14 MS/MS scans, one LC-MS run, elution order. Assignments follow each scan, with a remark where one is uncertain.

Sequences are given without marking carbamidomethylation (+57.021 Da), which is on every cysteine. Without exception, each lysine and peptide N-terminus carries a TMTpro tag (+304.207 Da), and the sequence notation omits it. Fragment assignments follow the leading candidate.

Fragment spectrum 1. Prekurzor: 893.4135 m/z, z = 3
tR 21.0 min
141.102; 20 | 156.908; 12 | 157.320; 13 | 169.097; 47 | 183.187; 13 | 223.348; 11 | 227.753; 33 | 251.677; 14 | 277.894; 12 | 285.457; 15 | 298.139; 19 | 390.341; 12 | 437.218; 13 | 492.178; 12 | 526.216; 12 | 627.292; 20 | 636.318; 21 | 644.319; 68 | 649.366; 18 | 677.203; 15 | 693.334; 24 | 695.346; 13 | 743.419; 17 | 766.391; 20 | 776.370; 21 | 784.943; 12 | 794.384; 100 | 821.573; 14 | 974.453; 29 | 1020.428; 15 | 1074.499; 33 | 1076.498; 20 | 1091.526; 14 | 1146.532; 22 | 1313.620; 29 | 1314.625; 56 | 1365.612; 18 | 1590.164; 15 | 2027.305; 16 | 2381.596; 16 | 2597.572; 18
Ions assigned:
644.319  y6
974.453  y10
1146.532  y12 +AT
1314.625  y14 +PA
636.318  b3 +SED
693.334  b4 +G
794.384  b5 +T
1091.526  b8 +PAE
627.292  y6-NH3
776.370  b5-H2O
766.391  a5
141.102  PA-CO internal
169.097  PA internal
298.139  PAE internal
Suggested sequence: SEDGTPAEDGTPAATGGSQ[+0.9840]PPSMGR
Confidence: 0.75
Not ruled out: SEDGTPAEDGTPAATGGSQPPSMGR selected as M+1 (0.10); something else (0.15)
The extra dalton could be deamidation or an isotope peak.
Organism: Homo sapiens

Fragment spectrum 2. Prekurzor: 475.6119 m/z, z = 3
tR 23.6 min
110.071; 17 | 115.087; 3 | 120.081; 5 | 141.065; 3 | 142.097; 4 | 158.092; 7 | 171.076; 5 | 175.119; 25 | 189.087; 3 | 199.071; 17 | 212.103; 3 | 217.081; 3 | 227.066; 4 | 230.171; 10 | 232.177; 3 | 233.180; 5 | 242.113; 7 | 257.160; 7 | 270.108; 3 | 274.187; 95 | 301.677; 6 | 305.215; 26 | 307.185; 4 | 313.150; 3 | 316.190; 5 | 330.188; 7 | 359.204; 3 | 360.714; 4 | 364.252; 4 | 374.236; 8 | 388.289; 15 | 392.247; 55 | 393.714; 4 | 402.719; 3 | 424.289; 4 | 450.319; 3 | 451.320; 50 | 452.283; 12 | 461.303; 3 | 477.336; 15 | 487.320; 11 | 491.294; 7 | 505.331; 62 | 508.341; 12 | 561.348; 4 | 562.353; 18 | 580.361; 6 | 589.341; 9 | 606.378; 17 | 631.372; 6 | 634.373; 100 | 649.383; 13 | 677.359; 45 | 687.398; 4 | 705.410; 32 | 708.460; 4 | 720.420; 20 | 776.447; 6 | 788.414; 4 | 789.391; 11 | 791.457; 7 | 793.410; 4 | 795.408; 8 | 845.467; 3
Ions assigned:
451.320  y1 +K
580.361  y2 +E
649.383  y3 +S[-18.0106]
720.420  y4 +A
360.714  y4++
791.457  y5 +A
392.247  b1 +S
505.331  b2 +L
634.373  b3 +E
705.410  b4 +A
776.447  b5 +A
845.467  b6 +S[-18.0106]
562.353  y2-H2O
631.372  y3-H2O
316.190  y3-H2O++
487.320  b2-H2O
687.398  b4-H2O
364.252  a1
477.336  a2
606.378  a3
141.065  AS[-18.0106] internal
171.076  S[-18.0106]E-CO internal
199.071  S[-18.0106]E internal
212.103  AAS[-18.0106] internal
270.108  AS[-18.0106]E internal
305.215  whole tag
Suggested sequence: SLEAAS[-18.0106]EK
Confidence: 0.80
Not ruled out: SLEAASE[-18.0106]K (0.10)
The fragments leave the site open.
Organism: Homo sapiens

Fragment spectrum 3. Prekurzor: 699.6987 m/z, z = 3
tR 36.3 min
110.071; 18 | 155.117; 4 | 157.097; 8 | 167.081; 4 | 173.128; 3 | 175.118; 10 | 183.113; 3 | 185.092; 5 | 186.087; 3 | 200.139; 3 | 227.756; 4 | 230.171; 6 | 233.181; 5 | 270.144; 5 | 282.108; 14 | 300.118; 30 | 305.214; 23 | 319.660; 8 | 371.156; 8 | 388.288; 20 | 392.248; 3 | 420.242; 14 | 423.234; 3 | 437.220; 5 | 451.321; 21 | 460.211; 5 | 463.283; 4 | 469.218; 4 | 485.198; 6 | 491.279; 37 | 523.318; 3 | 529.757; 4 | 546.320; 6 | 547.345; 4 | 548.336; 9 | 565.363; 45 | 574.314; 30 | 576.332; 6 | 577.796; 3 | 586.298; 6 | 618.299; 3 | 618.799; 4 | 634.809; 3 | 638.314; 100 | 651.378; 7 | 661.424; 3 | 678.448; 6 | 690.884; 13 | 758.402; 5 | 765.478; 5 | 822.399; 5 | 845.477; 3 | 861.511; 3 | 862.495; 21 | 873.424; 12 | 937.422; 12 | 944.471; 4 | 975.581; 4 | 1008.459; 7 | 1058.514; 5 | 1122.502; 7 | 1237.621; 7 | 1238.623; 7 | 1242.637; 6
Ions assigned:
451.321  y1 +K
565.363  y2 +N
678.448  y3 +I
765.478  y4 +S
862.495  y5 +N[-17.0265]
975.581  y6 +L
420.242  b1 +D
491.279  b2 +A
638.314  b3 +M[+15.9949]
822.399  b5 +PS
937.422  b6 +D
1008.459  b7 +A
1122.502  b8 +N
548.336  y2-NH3
661.424  y3-NH3
845.477  y5-NH3
423.234  y5-NH3++
574.314  b3-CH4SO
758.402  b5-CH4SO
873.424  b6-CH4SO
1058.514  b8-CH4SO
392.248  a1
463.283  a2
157.097  PS-CO internal
167.081  PS-H2O internal
185.092  PS internal
186.087  AN internal
282.108  PSD-H2O internal
300.118  PSD internal
371.156  PSDA internal
485.198  PSDAN internal
305.214  whole tag
Suggested sequence: DAM[+15.9949]PSDANLN[-17.0265]SINK
Confidence: 0.75
Not ruled out: something else (0.25)

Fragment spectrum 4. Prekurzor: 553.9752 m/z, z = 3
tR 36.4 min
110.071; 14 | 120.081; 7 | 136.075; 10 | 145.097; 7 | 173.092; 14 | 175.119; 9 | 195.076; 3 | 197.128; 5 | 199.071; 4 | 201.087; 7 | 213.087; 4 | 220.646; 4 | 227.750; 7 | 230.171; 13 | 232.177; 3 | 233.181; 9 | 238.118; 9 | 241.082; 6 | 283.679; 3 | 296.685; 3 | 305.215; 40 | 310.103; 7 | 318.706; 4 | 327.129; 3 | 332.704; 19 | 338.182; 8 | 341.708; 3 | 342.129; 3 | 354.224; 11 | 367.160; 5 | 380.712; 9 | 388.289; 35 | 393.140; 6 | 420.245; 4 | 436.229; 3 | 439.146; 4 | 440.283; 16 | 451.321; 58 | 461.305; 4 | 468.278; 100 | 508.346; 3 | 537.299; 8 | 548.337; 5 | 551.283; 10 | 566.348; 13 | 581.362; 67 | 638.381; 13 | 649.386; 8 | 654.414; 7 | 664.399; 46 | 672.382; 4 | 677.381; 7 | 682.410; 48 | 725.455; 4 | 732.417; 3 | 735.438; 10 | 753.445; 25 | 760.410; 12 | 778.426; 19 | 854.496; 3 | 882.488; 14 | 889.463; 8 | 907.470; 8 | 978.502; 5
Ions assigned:
451.321  y1 +K
566.348  y2 +D
283.679  y2++
649.386  y3 +T[-18.0106]
778.426  y4 +E
907.470  y5 +E
978.502  y6 +A
468.278  b1 +Y
581.362  b2 +L
682.410  b3 +T
753.445  b4 +A
882.488  b5 +E
548.337  y2-H2O
760.410  y4-H2O
380.712  y4-H2O++
889.463  y5-H2O
664.399  b3-H2O
735.438  b4-H2O
440.283  a1
654.414  a3
725.455  a4
854.496  a5
145.097  TA-CO internal
173.092  TA internal
195.076  ET[-18.0106]-H2O internal
199.071  T[-18.0106]D internal
201.087  AE internal
213.087  ET[-18.0106] internal
342.129  EET[-18.0106] internal
136.075  Y immonium
305.215  whole tag
Suggested sequence: YLTAEET[-18.0106]DK
Confidence: 0.80
Not ruled out: YLTAEE[-18.0106]TDK (0.05)
The fragments leave the site open.
Organism: Homo sapiens

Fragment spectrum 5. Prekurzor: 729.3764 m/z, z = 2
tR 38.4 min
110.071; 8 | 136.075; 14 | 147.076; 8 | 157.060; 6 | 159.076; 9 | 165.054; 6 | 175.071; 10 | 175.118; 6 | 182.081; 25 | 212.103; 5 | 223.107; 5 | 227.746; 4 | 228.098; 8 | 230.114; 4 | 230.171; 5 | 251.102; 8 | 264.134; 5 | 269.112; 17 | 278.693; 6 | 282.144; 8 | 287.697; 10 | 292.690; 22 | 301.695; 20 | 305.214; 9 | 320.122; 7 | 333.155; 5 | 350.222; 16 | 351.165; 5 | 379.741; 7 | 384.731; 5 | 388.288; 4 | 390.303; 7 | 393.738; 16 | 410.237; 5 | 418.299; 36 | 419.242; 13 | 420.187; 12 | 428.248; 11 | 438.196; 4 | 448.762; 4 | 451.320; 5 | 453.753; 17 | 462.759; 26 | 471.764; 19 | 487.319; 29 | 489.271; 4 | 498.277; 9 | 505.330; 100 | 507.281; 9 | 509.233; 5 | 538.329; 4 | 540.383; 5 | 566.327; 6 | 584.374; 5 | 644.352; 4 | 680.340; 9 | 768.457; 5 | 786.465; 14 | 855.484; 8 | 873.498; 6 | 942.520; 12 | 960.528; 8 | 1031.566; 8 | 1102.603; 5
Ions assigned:
182.081  y1 +Y
269.112  y2 +S
418.299  b1 +L
505.330  b2 +S
786.465  b5 +PPS
873.498  b6 +S
960.528  b7 +S
1031.566  b8 +A
1102.603  b9 +A
251.102  y2-H2O
487.319  b2-H2O
584.374  b3-H2O
768.457  b5-H2O
855.484  b6-H2O
942.520  b7-H2O
390.303  a1
147.076  SS-CO internal
157.060  SS-H2O internal
159.076  SA internal
175.071  SS internal
212.103  SAA-H2O internal
230.114  SAA internal
264.134  SPP-H2O internal
282.144  SPP internal
136.075  Y immonium
305.214  whole tag
Suggested sequence: LSPPSSSAASSY
Confidence: 0.99
Bonds covered: 9 of 11; Organism: Homo sapiens

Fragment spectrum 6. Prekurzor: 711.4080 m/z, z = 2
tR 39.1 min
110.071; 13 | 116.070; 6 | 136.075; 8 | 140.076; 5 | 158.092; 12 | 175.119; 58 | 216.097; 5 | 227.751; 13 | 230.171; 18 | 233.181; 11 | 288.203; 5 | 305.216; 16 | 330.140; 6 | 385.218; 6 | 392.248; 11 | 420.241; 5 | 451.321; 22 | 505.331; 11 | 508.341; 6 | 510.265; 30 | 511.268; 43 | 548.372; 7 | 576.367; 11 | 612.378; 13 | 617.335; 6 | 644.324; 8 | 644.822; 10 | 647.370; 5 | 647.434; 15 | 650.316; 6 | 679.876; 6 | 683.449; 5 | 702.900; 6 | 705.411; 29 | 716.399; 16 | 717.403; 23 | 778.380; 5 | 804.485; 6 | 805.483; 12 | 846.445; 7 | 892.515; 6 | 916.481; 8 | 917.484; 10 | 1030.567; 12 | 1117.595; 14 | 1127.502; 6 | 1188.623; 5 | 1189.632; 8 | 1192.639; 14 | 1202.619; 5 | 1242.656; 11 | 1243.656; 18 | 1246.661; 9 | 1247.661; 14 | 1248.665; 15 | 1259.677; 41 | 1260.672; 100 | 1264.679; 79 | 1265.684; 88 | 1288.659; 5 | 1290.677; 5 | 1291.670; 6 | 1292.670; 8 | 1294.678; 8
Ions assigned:
175.119  y1 +R
288.203  y2 +L
617.335  y5 +SQN
716.399  y6 +V
916.481  y8 +AE
392.248  b1 +S
505.331  b2 +I
576.367  b3 +A
705.411  b4 +E
804.485  b5 +V
158.092  y1-NH3
385.218  y3-NH3
548.372  a3
305.216  whole tag
717.403  y6 isotope
805.483  b5 isotope
917.484  y8 isotope
Suggested sequence: SIAEVSQNLR selected as M+1
Confidence: 0.99
Bonds covered: 7 of 9; Organism: Homo sapiens

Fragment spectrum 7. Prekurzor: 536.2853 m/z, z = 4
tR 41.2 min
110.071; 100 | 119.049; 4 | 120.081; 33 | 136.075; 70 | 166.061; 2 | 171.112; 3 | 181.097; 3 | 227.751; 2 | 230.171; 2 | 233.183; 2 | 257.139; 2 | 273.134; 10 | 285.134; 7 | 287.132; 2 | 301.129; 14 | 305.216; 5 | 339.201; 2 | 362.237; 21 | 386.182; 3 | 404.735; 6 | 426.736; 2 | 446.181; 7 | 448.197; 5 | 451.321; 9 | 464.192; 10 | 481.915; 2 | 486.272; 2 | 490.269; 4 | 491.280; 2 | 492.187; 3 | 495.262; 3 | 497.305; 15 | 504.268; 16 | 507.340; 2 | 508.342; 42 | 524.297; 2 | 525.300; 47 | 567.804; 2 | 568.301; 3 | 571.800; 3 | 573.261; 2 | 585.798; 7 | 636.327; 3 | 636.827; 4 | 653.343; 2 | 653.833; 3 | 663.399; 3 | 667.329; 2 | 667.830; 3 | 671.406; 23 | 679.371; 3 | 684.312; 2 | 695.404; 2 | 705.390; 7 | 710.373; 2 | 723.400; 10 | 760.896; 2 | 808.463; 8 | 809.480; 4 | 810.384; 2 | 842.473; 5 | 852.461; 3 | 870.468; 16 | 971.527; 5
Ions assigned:
451.321  y1 +K
508.342  y2 +G
671.406  y3 +Y
808.463  y4 +H
404.735  y4++
971.527  y5 +Y
486.272  y5++
567.804  y6++ +Y
636.327  y7++ +H
362.237  b1 +G
525.300  b2 +Y
723.400  b4 +PT
870.468  b5 +F
504.268  b6++ +H
585.798  b7++ +Y
667.329  b8++ +Y
705.390  b4-H2O
852.461  b5-H2O
495.262  b6-H2O++
497.305  a2
695.404  a4
842.473  a5
257.139  FH-CO internal
273.134  HY-CO internal
285.134  FH internal
301.129  HY internal
386.182  TFH internal
448.197  FHY internal
464.192  HYY internal
110.071  H immonium
120.081  F immonium
136.075  Y immonium
305.216  whole tag
568.301  y6++ isotope
636.827  y7++ isotope
667.830  b8++ isotope
Suggested sequence: GYPTFHYYHYGK selected as M+1
Confidence: 0.99
Bonds covered: 10 of 11; Organism: Homo sapiens

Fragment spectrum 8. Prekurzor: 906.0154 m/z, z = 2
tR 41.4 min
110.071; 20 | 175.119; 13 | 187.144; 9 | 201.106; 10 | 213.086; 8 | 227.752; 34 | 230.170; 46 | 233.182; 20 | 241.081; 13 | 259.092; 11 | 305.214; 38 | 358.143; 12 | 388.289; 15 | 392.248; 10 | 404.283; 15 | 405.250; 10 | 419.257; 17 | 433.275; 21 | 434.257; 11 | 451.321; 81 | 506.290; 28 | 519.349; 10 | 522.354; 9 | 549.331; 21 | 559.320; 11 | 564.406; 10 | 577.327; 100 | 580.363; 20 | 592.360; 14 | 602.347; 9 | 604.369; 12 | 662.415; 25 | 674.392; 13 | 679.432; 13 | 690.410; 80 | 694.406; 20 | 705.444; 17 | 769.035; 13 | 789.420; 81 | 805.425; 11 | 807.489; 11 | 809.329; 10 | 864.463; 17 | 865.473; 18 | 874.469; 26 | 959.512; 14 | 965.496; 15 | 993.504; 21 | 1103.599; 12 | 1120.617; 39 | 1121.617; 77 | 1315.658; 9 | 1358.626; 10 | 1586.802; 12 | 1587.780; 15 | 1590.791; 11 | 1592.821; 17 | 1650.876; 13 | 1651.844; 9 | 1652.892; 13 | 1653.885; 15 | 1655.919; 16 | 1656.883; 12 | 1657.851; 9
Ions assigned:
451.321  y1 +K
580.363  y2 +E
694.406  y3 +N
807.489  y4 +L
1120.617  y7 +PSE
419.257  b1 +N
506.290  b2 +S
577.327  b3 +A
690.410  b4 +I
1103.599  y7-NH3
559.320  b3-H2O
549.331  a3
662.415  a4
305.214  whole tag
1121.617  y7 isotope
Suggested sequence: NSAIPSELNEK selected as M+1
Confidence: 0.99
Bonds covered: 8 of 10; Organism: Homo sapiens

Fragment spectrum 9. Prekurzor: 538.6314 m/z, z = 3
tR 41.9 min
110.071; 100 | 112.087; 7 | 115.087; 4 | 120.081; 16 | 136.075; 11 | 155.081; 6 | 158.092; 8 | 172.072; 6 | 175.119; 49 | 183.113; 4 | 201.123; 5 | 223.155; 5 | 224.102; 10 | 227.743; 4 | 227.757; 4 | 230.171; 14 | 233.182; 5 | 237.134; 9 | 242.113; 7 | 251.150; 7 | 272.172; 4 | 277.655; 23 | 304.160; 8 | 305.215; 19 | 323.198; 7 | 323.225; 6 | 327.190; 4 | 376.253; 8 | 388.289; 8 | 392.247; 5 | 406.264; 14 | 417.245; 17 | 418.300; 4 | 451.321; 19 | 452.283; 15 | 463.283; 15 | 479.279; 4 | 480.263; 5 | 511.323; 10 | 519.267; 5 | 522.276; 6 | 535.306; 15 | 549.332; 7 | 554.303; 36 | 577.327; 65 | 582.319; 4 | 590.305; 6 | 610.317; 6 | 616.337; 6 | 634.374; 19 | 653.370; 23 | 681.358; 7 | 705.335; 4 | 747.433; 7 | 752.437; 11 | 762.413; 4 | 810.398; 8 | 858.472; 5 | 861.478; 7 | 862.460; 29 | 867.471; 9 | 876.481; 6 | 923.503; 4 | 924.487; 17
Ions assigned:
175.119  y1 +R
304.160  y2 +E
417.245  y3 +I
554.303  y4 +H
277.655  y4++
653.370  y5 +V
327.190  y5++
752.437  y6 +V
867.471  y7 +N[+0.9840]
924.487  y8 +G
406.264  b1 +T
463.283  b2 +G
577.327  b3 +N
747.433  b5 +LG
862.460  b6 +N[+0.9840]
158.092  y1-NH3
549.332  a3
172.072  GN internal
223.155  HI-CO internal
237.134  VH internal
251.150  HI internal
110.071  H immonium
112.087  R-NH3 immonium
305.215  whole tag
Suggested sequence: TGNLGN[+0.9840]VVHIER
Confidence: 0.90
Bonds covered: 11 of 11; Organism: Homo sapiens

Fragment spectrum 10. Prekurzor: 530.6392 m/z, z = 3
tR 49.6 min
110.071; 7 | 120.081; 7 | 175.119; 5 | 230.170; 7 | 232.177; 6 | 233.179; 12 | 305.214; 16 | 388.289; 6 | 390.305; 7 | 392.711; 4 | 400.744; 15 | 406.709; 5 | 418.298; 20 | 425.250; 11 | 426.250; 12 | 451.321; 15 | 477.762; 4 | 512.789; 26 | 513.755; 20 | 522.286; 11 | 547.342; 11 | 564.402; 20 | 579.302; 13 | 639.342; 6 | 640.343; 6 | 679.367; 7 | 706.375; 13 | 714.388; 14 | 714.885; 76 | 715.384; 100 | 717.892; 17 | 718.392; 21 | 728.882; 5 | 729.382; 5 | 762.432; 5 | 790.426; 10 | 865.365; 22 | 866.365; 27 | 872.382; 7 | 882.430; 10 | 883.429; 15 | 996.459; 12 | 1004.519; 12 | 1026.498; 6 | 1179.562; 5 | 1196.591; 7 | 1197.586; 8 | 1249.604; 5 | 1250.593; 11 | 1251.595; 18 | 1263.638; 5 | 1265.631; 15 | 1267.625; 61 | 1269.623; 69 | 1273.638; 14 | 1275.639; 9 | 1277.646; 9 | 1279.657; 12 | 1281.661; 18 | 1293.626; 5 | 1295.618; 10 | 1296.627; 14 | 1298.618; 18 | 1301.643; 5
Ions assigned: none made
Suggested sequence: no reliable match

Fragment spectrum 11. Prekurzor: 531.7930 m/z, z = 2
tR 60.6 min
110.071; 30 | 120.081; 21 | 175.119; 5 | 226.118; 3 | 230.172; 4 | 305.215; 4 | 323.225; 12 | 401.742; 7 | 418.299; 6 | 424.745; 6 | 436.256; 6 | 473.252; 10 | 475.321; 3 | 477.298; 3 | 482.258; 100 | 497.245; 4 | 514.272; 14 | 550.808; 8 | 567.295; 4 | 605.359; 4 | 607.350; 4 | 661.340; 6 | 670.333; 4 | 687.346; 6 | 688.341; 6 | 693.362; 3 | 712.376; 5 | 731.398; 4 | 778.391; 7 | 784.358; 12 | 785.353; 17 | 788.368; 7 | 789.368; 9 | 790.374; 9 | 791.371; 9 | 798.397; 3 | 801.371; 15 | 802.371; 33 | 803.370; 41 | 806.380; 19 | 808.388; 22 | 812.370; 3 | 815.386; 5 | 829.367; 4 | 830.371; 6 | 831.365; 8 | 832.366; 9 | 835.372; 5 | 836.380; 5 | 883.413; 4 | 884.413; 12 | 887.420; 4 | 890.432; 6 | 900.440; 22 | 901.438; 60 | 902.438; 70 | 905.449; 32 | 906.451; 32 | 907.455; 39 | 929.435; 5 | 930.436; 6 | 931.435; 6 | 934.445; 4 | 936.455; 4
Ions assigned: none made
Suggested sequence: none found

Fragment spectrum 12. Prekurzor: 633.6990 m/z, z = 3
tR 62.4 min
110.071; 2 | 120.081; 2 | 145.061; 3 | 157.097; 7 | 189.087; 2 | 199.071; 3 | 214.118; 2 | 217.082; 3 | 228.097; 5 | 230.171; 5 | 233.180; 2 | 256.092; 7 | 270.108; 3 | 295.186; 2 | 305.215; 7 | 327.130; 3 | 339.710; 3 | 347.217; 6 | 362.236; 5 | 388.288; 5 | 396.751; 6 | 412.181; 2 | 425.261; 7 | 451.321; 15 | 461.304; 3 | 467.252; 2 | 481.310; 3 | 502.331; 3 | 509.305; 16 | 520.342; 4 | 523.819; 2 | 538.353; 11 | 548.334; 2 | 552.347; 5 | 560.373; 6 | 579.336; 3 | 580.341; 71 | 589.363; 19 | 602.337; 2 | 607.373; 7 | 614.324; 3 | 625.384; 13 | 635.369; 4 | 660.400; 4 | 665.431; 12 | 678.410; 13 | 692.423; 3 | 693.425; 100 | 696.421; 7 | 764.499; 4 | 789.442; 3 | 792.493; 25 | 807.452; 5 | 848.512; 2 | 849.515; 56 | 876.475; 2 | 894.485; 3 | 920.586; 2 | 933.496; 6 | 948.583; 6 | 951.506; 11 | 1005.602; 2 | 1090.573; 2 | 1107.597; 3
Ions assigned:
451.321  y1 +K
538.353  y2 +S
625.384  y3 +S
696.421  y4 +A
807.452  y5 +E[-18.0106]
894.485  y6 +S
951.506  y7 +G
1107.597  y9 +GV
362.236  b1 +G
509.305  b2 +F
580.341  b3 +A
693.425  b4 +L
792.493  b5 +V
849.515  b6 +G
948.583  b7 +V
1005.602  b8 +G
520.342  y2-H2O
607.373  y3-H2O
678.410  y4-H2O
339.710  y4-H2O++
789.442  y5-H2O
876.475  y6-H2O
933.496  y7-H2O
467.252  y7-H2O++
1090.573  y9-NH3
481.310  a2
552.347  a3
665.431  a4
764.499  a5
920.586  a7
145.061  GS internal
157.097  VG internal
199.071  SE[-18.0106] internal
214.118  GVG internal
256.092  GSE[-18.0106] internal
270.108  SE[-18.0106]A internal
327.130  GSE[-18.0106]A internal
120.081  F immonium
305.215  whole tag
Suggested sequence: GFALVGVGSE[-18.0106]ASSK
Confidence: 0.35
Not ruled out: GFALVGVGSEASS[-18.0106]K (0.30); GFALVGVGSEAS[-18.0106]SK (0.20); something else (0.15)
The fragments leave the site open.
Organism: Homo sapiens

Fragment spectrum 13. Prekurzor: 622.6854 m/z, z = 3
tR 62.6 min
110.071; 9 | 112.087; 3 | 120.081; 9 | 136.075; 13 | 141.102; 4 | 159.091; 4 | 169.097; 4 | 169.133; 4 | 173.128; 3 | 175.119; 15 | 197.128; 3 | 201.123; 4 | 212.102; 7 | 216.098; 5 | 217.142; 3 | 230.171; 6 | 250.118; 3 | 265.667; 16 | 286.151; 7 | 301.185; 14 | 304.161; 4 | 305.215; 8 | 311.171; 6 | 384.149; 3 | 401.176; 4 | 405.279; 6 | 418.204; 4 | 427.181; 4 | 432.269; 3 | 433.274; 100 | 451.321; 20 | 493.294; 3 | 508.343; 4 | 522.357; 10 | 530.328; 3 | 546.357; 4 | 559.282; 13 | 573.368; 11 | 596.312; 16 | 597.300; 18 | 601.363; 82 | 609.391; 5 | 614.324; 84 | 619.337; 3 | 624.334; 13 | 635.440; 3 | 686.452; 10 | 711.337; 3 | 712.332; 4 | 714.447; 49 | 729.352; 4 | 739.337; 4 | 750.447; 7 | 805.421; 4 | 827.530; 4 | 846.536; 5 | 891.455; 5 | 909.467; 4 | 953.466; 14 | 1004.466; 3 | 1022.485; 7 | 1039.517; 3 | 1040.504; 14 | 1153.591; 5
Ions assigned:
175.119  y1 +R
304.161  y2 +E
418.204  y3 +N
614.324  y5 +PV
729.352  y6 +D
1039.517  y9 +S[-18.0106]QL
433.274  b1 +Q
530.328  b2 +P
601.363  b3 +A
714.447  b4 +I
827.530  b5 +I
286.151  y2-H2O
401.176  y3-NH3
596.312  y5-H2O
597.300  y5-NH3
711.337  y6-H2O
712.332  y6-NH3
953.466  y8-NH3
1022.485  y9-NH3
624.334  y11-H2O++
405.279  a1
573.368  a3
686.452  a4
141.102  PA-CO internal
169.097  PA internal
169.133  PV-CO internal
197.128  PV internal
311.171  IS[-18.0106]Q internal
112.087  R-NH3 immonium
305.215  whole tag
Suggested sequence: QPAIIS[-18.0106]QLDPVNER
Confidence: 0.90
Bonds covered: 10 of 13; Organism: Homo sapiens

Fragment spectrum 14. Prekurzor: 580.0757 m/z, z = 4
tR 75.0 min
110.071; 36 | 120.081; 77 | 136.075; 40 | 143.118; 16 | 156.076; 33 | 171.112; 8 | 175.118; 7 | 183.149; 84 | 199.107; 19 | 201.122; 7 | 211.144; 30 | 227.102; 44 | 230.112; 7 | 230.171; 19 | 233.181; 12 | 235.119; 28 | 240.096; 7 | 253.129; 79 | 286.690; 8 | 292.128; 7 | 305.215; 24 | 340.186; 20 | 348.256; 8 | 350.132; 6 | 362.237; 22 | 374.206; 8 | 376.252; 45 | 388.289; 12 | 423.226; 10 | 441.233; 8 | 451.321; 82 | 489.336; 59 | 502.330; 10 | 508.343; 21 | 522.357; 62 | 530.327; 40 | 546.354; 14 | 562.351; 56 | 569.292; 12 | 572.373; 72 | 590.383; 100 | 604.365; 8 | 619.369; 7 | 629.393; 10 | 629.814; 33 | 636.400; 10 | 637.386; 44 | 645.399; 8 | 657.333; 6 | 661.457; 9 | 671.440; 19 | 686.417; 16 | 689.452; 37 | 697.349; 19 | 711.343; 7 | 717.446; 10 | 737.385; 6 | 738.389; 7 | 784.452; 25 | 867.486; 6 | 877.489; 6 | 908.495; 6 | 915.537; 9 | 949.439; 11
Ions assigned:
451.321  y1 +K
522.357  y2 +A
637.386  y3 +D
784.452  y4 +F
376.252  b1 +A
489.336  b2 +L
590.383  b3 +T
689.452  b4 +V
619.369  y3-H2O
867.486  y5-CH4SO
572.373  b3-H2O
671.440  b4-H2O
348.256  a1
661.457  a4
199.107  PE-CO internal
201.122  TV internal
227.102  PE internal
230.112  TQ internal
340.186  PEL internal
441.233  PELT internal
569.292  PELTQ internal
697.349  PELTQQ internal
120.081  F immonium
305.215  whole tag
Suggested sequence: ALTVPELTQQM[+15.9949]FDAK selected as M+1
Confidence: 0.90
Bonds covered: 8 of 14

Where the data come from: Material from Homo sapiens was analysed. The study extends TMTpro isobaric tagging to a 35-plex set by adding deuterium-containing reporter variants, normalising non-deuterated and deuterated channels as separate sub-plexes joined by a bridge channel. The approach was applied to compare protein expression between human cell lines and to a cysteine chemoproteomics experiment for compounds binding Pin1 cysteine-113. Experimental condition: material: cells. Digestion: trypsin. Fragmented by HCD.